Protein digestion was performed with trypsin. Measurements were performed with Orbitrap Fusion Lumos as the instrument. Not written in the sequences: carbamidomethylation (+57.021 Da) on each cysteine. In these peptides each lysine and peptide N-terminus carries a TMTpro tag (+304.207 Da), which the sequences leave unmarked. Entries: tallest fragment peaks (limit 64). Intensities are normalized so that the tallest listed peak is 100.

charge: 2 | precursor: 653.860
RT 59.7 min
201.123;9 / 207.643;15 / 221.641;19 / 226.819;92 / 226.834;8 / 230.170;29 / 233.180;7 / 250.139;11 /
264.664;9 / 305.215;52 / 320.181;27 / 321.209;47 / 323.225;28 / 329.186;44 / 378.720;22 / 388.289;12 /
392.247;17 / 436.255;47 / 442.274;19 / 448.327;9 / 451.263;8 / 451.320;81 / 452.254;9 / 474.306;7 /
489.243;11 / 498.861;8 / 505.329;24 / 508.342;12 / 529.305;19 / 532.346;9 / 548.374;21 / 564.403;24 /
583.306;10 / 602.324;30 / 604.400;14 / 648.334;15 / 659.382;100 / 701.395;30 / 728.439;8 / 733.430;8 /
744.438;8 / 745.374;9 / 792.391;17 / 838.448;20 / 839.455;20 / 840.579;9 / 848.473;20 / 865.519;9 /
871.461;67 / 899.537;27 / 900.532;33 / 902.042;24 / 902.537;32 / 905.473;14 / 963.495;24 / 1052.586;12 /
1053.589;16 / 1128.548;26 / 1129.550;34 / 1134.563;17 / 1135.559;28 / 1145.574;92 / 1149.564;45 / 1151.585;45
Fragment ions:
y6	659.382
y8 +PD	871.461
b1 +M	436.255
b3 +PD	648.334
b5 +GS	792.391
b6 +L	905.473
whole tag	305.215
Candidate sequences:
- MPDGSLLNR (high, 95%)
Modifications: only the fixed ones
Formula: C49[13C]7H96N14[15N]2O17S
Calculated monoisotopic mass: 1305.7036 Da
Intensity explained: 19%
Stretches of unproven order: P2-D3, G4-S5, L7-R9